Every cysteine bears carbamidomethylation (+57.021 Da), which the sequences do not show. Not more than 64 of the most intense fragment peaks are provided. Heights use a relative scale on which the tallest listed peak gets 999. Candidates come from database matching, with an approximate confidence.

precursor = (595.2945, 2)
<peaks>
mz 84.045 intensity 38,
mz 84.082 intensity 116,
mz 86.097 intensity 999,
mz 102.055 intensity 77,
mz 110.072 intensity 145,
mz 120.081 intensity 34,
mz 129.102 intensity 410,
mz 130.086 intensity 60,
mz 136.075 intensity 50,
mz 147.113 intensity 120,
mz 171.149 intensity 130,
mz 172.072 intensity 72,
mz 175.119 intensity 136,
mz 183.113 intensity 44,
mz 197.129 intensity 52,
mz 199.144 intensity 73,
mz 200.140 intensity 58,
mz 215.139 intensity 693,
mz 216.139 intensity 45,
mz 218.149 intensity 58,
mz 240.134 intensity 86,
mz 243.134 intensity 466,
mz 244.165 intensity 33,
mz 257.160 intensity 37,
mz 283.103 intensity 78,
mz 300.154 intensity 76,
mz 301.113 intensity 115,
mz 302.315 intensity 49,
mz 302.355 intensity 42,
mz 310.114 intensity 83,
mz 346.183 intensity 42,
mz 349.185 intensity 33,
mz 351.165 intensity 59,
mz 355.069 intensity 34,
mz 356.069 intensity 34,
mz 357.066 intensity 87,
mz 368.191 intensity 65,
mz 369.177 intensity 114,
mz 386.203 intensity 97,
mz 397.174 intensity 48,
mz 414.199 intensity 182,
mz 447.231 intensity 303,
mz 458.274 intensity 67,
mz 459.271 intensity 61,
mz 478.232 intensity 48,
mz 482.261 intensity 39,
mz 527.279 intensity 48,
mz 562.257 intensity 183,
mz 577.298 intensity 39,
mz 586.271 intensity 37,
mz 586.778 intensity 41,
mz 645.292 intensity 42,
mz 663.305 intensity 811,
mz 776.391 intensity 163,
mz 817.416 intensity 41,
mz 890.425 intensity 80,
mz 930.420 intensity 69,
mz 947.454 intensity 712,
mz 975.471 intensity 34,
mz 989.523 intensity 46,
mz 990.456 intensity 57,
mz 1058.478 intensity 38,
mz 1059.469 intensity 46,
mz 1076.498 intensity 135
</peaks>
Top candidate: IEGNITDTNGR (70%); alternatively LEGNITDTNGR (30%)
I/L variants: identical fragment masses.
Neutral mass: 1188.574 Da
Peaks accounted for, assuming the first: 86.097: imm. L/I, 663.305: y6, 947.454: y9, 215.139: a2, 243.134: b2, 447.231: y4, 562.257: y5, 414.199: b4, 776.391: y7, 175.119: y1, 1076.498: y10, 301.113: int EGN, 386.203: a4, 890.425: y8, 283.103: int EGN-H2O, 102.055: imm. E, 300.154: b3, 172.072: int GN, 930.420: y9-NH3, 397.174: b4-NH3, 527.279: b5, 1059.469: y10-NH3, 645.292: y6-H2O, 346.183: y3, 586.778: parent-NH3 2+, 1058.478: y10-H2O, 84.045: imm. E-H2O

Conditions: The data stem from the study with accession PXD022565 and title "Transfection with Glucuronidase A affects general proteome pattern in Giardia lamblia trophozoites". Species sampled: Giardia duodenalis assemblage B. Sample details: strain: WBC6; material: trophozoites; genotype: wild type (untransfected); medium: modified TYI-S-33. Protein cleavage by trypsin. Mass spectrometer Q Exactive HF, fragmentation HCD.